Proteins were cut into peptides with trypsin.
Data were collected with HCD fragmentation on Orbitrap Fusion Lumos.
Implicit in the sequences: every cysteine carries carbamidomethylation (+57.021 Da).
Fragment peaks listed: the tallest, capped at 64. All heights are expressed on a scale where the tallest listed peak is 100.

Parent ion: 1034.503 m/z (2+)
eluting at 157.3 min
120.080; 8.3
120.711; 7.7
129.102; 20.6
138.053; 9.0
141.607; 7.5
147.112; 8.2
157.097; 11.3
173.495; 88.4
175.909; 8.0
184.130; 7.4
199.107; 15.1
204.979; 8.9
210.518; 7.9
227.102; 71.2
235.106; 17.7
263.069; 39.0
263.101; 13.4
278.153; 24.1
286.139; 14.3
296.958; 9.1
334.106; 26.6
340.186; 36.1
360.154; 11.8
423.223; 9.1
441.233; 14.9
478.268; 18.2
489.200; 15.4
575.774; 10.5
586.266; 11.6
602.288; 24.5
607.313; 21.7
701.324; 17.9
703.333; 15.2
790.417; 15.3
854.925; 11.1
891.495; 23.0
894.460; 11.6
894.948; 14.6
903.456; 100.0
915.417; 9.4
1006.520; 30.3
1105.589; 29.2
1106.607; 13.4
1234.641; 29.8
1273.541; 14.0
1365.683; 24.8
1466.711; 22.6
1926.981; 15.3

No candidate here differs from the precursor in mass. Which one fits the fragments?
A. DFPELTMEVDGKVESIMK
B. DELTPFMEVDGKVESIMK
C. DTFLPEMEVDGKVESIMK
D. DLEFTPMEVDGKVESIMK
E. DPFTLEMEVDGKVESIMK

Answer: A, DFPELTMEVDGKVESIMK. The b and y ion matches total 18 for A, 10 for B, 10 for C, 10 for D and 12 for E.

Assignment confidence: very high, 99%
Explained peaks:
- 120.080: imm(F)
- 129.102: y1-18
- 147.112: y1
- 199.107: internal PE-28
- 227.102: internal PE
- 235.106: a2
- 263.101: b2
- 278.153: y2
- 340.186: internal PEL
- 360.154: b3
- 441.233: internal PELT
- 478.268: y4
- 489.200: b4
- 602.288: b5
- 607.313: y5
- 703.333: b6
- 790.417: y14^2+
- 854.925: y15^2+
- 891.495: y8
- 894.460: y16-18^2+
- 894.948: y16-17^2+
- 903.456: y16^2+
- 1006.520: y9
- 1105.589: y10
- 1234.641: y11
- 1365.683: y12
- 1466.711: y13